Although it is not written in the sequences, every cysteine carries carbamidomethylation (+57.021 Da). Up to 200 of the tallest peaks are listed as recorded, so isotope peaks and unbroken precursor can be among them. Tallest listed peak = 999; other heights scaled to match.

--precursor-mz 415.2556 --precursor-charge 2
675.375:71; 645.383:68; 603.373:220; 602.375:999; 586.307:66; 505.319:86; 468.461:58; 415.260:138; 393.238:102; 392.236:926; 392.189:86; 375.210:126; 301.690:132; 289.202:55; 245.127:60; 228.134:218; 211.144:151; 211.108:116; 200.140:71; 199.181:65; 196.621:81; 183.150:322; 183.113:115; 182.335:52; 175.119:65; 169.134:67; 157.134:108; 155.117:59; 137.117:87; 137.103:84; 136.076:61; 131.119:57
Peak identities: y4 at 392.236, y4^2+ at 196.621, y5 at 505.319, y6 at 602.375, y6^2+ at 301.690, b2 at 228.134, y4-17 at 375.210, b2-17 at 211.108, a2 at 200.140, int PL-28 at 183.150, int PL at 211.144, y4 13C at 393.238, y6 13C at 603.373
Leading candidate: INPLPGGR[Label:13C(6)], 45%

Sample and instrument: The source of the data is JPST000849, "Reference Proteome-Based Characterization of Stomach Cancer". The biological source of the sample is Homo sapiens. Digestion of the proteins employed trypsin. Peptides were fragmented with HCD and the spectra were recorded on Q Exactive.